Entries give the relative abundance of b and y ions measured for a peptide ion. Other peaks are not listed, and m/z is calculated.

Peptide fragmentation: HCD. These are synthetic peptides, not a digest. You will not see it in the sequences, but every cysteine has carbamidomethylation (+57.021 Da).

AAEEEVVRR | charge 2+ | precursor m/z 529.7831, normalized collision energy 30
143.081 43 b2+
175.119 100 y1+
265.182 22 y4++
272.124 20 b3+
329.703 46 y5++
394.225 76 y6++
401.167 13 b4+
430.288 4 y3+
458.746 30 y7++
494.265 35 y8++
629.278 4 b6+
658.399 11 y5+
787.442 2 y6+
884.447 57 b8+
916.485 9 y7+

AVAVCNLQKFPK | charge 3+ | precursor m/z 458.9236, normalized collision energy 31
147.113 15 y1+
171.113 68 b2+
242.150 8 b3+
244.166 63 y2+
341.218 1 b4+
391.234 20 y3+
437.761 3 y7++
501.249 1 b5+
517.776 72 y8++
519.329 10 y4+
567.310 33 y9++
602.829 100 y10++
647.388 13 y5+
652.363 7 y11++
760.472 11 y6+
874.515 21 y7+
1034.545 29 y8+

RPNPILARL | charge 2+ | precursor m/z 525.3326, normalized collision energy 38
132.102 26 y1+
254.161 15 b2+
288.203 10 y2+
289.674 15 b5++
341.734 7 y6++
346.216 8 b6++
359.240 13 y3+
368.204 46 b3+
381.735 14 b7++
447.282 8 y8++
459.785 55 b8++
472.324 13 y4+
578.341 62 b5+
585.408 9 y5+
682.461 77 y6+
691.425 62 b6+
762.462 66 b7+
796.504 33 y7+
893.557 100 y8+

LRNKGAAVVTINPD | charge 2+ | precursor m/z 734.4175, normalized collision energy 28
231.098 100 y2+
345.140 24 y3+
405.751 4 b8++
455.285 4 b9++
458.225 2 y4+
505.809 10 b10++
512.330 4 b4+
559.272 4 y5+
562.351 8 b11++
619.372 61 b12++
658.341 4 y6+
667.899 4 b13++
810.494 10 b8+
909.563 16 b9+
1010.611 6 b10+
1123.695 24 b11+
1237.738 43 b12+

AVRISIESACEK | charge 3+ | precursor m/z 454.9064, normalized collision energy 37
147.113 17 y1+
164.111 1 b3++
171.113 7 b2+
254.115 2 y4++
264.169 6 b5++
276.155 19 y2+
297.631 2 y5++
327.214 33 b3+
436.186 49 y3+
440.298 10 b4+
507.223 26 y4+
527.330 100 b5+
594.255 53 y5+
596.803 2 y10++
640.414 35 b6+
646.337 1 y11++
723.298 25 y6+
769.457 9 b7+
856.489 1 b8+

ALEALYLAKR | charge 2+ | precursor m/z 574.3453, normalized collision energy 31
175.119 32 y1+
185.128 77 b2+
303.214 8 y2+
314.171 43 b3+
382.245 7 y6++
385.208 40 b4+
417.763 17 y7++
482.285 56 y8++
487.335 37 y4+
498.292 13 b5+
538.827 33 y9++
650.398 100 y5+
661.356 11 b6+
763.482 61 y6+
834.520 75 y7+
963.562 96 y8+

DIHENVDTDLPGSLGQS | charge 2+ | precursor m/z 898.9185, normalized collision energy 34
106.050 4 y1+
234.108 17 y2+
291.130 12 y3+
366.177 62 b3+
404.214 9 y4+
491.246 3 y5+
495.220 53 b4+
520.220 4 b9++
548.267 2 y6+
576.762 2 b10++
609.263 52 b5+
645.320 100 y7+
708.331 50 b6+
758.404 4 y8+
823.358 26 b7+
924.406 20 b8+
1039.433 96 b9+
1152.517 58 b10+
1306.591 2 b12+
1393.623 4 b13+
1506.707 1 b14+
1563.729 1 b15+

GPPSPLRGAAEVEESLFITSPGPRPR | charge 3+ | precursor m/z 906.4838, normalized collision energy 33
155.081 11 b2+
175.119 11 y1+
252.134 3 b3+
272.172 6 y2+
339.166 2 b4+
340.204 7 y6++
383.720 4 y7++
417.235 1 b9++
434.243 4 y8++
490.785 3 y9++
517.275 2 b11++
564.320 4 y10++
566.809 3 b12++
582.347 2 y5+
620.862 2 y11++
631.330 4 b13++
664.378 9 y12++
679.400 10 y6+
695.852 4 b14++
728.899 8 y13++
739.368 6 b15++
766.432 7 y7+
793.420 2 y14++
842.954 3 y15++
867.480 14 y8+
904.500 2 b10+
907.476 100 y16++
980.564 6 y9+
1007.024 4 y19++
1033.542 11 b11+
1127.632 5 y10+
1132.611 4 b12+
1240.716 2 y11+
1261.654 7 b13+
1282.185 3 y24++
1390.696 5 b14+
1477.728 2 b15+
1590.812 2 b16+
1737.881 1 b17+